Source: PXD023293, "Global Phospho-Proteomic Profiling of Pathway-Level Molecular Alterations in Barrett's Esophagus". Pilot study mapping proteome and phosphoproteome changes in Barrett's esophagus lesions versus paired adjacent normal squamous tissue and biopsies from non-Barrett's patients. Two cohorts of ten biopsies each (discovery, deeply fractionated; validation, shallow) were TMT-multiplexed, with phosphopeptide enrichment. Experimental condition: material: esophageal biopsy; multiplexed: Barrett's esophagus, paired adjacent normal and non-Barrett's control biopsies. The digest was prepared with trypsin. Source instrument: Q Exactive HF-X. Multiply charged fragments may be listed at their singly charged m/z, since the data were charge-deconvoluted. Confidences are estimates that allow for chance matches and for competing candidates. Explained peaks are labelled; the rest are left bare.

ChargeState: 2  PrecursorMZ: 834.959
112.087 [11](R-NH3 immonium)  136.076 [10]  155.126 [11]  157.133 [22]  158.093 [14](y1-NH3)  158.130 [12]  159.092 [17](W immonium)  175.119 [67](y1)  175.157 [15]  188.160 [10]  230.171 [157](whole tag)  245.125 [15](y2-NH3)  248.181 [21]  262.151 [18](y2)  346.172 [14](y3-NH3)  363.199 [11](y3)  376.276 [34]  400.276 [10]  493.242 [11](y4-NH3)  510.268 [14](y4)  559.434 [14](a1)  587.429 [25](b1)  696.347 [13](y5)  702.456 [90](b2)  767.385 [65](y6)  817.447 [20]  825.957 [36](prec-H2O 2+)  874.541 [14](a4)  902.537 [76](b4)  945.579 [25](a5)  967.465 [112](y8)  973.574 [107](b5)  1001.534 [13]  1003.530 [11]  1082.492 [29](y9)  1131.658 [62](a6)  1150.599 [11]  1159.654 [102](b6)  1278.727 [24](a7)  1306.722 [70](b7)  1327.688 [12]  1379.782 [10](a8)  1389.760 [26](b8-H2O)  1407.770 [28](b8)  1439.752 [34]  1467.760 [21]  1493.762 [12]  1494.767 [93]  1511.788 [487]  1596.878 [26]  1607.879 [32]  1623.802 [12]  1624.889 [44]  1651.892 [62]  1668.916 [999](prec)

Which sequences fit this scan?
{"[+229.1629]-K[+229.1629]DAEAWFTSR": "99%"}

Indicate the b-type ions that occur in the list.
b1, b2, b4, b5, b6, b7 and b8.

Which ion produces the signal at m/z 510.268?
The signal at m/z 510.268 is annotated y4: the last 4 residues (FTSR), charge 1+.

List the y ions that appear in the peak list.
y1, y2, y3, y4, y5, y6, y8 and y9.

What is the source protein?
Keratin, type I cytoskeletal 19 (KRT19, P08727), residues 265 to 274.